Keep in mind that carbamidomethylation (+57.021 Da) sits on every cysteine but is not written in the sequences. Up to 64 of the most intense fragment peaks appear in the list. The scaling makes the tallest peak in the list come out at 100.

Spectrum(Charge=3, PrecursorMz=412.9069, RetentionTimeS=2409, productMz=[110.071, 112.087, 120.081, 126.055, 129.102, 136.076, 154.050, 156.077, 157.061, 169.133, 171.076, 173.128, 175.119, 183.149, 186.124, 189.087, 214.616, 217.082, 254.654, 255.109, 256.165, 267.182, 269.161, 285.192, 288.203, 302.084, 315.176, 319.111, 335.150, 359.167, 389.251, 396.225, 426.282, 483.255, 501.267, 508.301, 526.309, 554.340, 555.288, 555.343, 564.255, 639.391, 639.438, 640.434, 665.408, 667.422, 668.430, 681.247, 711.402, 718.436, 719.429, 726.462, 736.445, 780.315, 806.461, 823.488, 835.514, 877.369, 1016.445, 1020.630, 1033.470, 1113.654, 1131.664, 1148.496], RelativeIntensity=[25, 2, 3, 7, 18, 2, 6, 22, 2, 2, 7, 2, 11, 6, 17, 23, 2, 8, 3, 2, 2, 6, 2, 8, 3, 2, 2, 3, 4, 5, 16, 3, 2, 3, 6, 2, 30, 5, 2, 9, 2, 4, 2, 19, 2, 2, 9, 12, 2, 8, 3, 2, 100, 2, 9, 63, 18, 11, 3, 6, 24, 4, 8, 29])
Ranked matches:
#1 SEGKVPLHTLR: 0.99
Calculated mass: 1235.6986 Da; Precursor error: +0.2 ppm; Explained intensity: 48%; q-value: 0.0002
Identified fragments: {"y1": 175.119, "y2": 288.203, "y3": 389.251, "y4": 526.309, "y5": 639.391, "y6": 736.445, "y7": 835.514, "y9": 1020.630, "b2": 217.082, "b5": 501.267, "b7": 711.402, "y3-H2O(2+)": 186.124, "y4-H2O": 508.301, "y4-H2O(2+)": 254.654, "y6-H2O": 718.436, "y10-H2O": 1131.664, "b5-H2O": 483.255, "a2": 189.087, "GKV internal": 285.192, "immonium H": 110.071, "immonium R-NH3": 112.087}

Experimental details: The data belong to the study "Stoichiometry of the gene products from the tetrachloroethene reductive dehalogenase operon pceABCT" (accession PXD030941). Cell-free extracts and soluble and membrane fractions from cultures grown on H2 with tetrachloroethene were analysed by discovery shotgun proteomics. These runs guided peptide selection for a targeted, heavy-peptide quantification. Enzymatic digestion was performed using trypsin. Which instrument? Orbitrap Exploris 480.